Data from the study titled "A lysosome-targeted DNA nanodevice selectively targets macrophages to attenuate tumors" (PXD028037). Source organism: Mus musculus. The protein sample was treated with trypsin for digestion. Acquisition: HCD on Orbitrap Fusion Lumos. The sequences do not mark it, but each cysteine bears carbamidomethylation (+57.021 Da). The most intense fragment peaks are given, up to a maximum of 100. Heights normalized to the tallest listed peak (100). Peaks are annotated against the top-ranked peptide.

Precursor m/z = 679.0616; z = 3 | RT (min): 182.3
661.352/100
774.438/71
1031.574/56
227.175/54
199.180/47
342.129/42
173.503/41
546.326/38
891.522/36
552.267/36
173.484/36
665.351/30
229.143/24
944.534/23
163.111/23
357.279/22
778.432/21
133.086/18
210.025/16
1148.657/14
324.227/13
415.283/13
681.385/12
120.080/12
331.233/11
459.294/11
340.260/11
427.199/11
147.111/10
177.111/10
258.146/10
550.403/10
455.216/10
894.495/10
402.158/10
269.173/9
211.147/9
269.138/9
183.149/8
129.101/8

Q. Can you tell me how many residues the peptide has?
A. 19 residues.

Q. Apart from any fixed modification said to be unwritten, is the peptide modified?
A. Yes, the peptide has deamidation on N14.

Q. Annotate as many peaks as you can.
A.
mz,ion
147.111,y1
331.233,y3
459.294,y4
546.326,y5
661.352,y6
774.438,y7
944.534,y9
1031.574,y10
227.175,b2
340.260,b3
681.385,b6
778.432,b7
891.522,b8
1148.657,b11
199.180,a2
258.146,int. ISG
324.227,int. LLP
342.129,int. PED
455.216,int. LPED
552.267,int. PEDPL
665.351,int. PEDPLI

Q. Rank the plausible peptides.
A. LLLPEDPLISGLLN[+0.9840]SQALK - 99%